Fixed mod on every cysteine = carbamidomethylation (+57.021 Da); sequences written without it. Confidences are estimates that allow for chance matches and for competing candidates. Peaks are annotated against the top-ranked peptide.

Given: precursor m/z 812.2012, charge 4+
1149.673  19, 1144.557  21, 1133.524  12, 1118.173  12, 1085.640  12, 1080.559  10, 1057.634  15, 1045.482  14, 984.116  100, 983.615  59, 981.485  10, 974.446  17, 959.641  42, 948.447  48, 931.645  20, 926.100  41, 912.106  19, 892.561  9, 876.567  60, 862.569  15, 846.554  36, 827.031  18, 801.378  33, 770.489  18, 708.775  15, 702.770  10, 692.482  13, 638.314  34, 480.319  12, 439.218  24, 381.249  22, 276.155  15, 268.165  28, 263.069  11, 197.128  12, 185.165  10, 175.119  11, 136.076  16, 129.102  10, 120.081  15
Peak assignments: 276.16 is y2 +EK; 439.22 is y3 +Y; 638.31 is y5 +AQ; 801.38 is y6 +Y; 948.45 is y7 +F; 1133.52 is y9 +GQ; 692.48 is b6; 846.55 is b8 +PG; 959.64 is b9 +L; 480.32 is b9^2+; 770.49 is b14^2+; 827.03 is b15^2+ +L; 876.57 is b16^2+ +V; 926.10 is b17^2+ +V; 983.62 is b18^2+ +D; 1085.64 is b20^2+ +M(ox)G; 1149.67 is b21^2+ +Q; 129.10 is y1-H2O; 185.17 is a2; 931.65 is a9; 197.13 is PV internal; 263.07 is DM(ox) internal; 268.17 is LPG internal; 381.25 is LPGL internal; 120.08 is immonium F; 136.08 is immonium Y; 984.12 is b18^2+ isotope
Putative peptide: IVIRPLPGLPVIRDLVVDM(ox)GQFYAQYEK (0.99)
Formula: C151H241N37O40S
Share of listed intensity explained: 81%
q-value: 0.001
From protein: Succinate dehydrogenase iron-sulfur subunit (sdhB, P07014)
Taxon: Escherichia coli
Observed mass: 3244.776 Da

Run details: The sample was taken from Escherichia coli. Escherichia coli K12 cells were grown with the photo-reactive amino acid photo-leucine and UV crosslinked in vivo; the membrane fraction was digested and crosslinked peptides enriched by strong cation exchange and size-exclusion chromatography. The crosslinks serve as distance restraints for AlphaLink, a modified AlphaFold2 that integrates experimental contacts into structure prediction. Peptides were generated by digestion with trypsin. Data acquired on Orbitrap Fusion Lumos.